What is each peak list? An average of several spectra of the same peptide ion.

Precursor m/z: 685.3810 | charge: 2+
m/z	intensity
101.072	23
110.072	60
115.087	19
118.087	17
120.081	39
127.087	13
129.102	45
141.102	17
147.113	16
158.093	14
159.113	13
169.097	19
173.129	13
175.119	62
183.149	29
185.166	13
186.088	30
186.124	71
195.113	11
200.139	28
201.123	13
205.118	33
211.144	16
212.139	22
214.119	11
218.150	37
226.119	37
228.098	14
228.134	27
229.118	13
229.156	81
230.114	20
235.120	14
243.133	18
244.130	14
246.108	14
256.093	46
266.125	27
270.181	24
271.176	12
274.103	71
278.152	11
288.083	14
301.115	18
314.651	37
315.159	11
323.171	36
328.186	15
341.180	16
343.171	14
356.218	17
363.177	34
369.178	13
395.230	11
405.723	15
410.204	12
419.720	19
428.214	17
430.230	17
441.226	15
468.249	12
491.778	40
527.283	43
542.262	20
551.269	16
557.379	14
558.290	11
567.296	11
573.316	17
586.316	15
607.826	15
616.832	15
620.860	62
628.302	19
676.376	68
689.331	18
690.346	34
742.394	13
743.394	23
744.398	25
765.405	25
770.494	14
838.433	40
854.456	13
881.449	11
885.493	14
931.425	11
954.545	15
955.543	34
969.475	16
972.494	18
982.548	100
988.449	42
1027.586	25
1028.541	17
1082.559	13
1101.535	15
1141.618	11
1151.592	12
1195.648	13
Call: EGRAGENVGVLLR - 90%
Mods: none
Bond coverage: 7 of 12
Residues the ladder does not order: G2-R3, A4-E6, N7-V8, G9-V10
Peaks accounted for:
175.119 → y1
557.379 → y5
770.494 → y7
1027.586 → y10
620.860 → y12 2+
343.171 → b3
969.475 → b10
1082.559 → b11
1195.648 → b12
158.093 → y1-NH3
271.176 → y2-NH3
676.376 → p-H2O 2+

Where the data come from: Source organism: Escherichia coli. Fragmentation method: HCD.